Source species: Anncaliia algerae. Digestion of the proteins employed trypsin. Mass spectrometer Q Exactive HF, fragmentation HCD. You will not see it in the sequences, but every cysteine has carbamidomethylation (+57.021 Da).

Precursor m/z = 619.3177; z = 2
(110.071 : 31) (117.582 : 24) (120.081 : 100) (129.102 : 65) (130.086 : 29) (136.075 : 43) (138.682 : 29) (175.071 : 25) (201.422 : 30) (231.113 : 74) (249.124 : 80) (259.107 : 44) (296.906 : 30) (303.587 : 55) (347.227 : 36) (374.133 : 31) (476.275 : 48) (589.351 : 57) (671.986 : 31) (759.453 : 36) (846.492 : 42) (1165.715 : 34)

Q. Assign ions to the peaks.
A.
mz,ion
347.227,y3 +SLK
476.275,y4 +E
589.351,y5 +L
759.453,y7 +GL
846.492,y8 +S
129.102,y1-H2O
130.086,y1-NH3
259.107,b2-H2O
374.133,b3-H2O
249.124,a2
120.081,Imm-F

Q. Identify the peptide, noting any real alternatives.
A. EFDSGLLESLK (near certain, 99%)

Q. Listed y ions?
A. y3, y4, y5, y7 and y8.